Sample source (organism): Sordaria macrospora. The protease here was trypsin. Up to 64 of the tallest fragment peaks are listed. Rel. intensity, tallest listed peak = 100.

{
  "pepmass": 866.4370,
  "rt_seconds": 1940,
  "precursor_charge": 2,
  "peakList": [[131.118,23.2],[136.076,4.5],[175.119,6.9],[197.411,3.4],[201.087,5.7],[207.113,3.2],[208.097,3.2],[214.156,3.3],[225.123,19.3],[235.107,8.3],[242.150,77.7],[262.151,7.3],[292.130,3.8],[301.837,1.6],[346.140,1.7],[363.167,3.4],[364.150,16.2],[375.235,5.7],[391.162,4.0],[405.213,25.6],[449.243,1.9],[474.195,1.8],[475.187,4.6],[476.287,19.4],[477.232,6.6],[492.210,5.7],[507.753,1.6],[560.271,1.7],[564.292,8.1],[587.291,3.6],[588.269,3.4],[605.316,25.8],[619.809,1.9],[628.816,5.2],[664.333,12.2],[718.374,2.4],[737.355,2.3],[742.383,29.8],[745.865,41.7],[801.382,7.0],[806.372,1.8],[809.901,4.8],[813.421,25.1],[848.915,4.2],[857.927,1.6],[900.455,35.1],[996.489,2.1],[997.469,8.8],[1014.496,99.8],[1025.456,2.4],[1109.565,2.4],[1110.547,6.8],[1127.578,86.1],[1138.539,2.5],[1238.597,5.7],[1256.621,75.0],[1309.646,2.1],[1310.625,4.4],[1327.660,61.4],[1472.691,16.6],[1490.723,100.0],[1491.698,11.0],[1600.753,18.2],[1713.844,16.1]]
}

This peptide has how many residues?
The peptide has 15 residues.

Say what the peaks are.
y1+ +R: 175.119
y2+ +S: 262.151
y3+ +L: 375.235
y4+ +T: 476.287
y6+ +HE: 742.383
y7+ +A: 813.421
y8+ +S: 900.455
y9+ +N: 1014.496
y9++: 507.753
y10+ +I: 1127.578
y10++: 564.292
y11+ +E: 1256.621
y11++: 628.816
y12+ +A: 1327.660
y12++: 664.333
y13+ +Y: 1490.723
y13++: 745.865
y14++ +Q: 809.901
b2+ +LQ: 242.150
b3+ +Y: 405.213
b6+ +AEI: 718.374
y9-H2O+: 996.489
y9-NH3+: 997.469
y10-H2O+: 1109.565
y10-NH3+: 1110.547
y11-H2O++: 619.809
y12-H2O+: 1309.646
y12-NH3+: 1310.625
y13-NH3++: 737.355
y14-NH3++: 801.382
b2-NH3+: 225.123
b5-NH3+: 588.269
a2+: 214.156
parent-NH3++: 857.927
int(AE): 201.087
int(YA-CO): 207.113
int(YA): 235.107
int(QY): 292.130
int(YAE-H2O): 346.140
int(QYA): 363.167
int(YAE): 364.150
int(YAEI): 477.232
int(QYAE): 492.210
immonium Y: 136.076

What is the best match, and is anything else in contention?
LQYAEINSAHETLSR
Estimated confidence: 0.99

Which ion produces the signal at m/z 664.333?
The signal at m/z 664.333 corresponds to y12++, namely the last 12 residues (AEINSAHETLSR), charge 2+.

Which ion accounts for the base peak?
The identity of the m/z 1490.723 peak is y13+: the last 13 residues (YAEINSAHETLSR), charge 1+.

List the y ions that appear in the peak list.
y1, y2, y3, y4, y6, y7, y8, y9, y10, y11, y12, y13 and y14.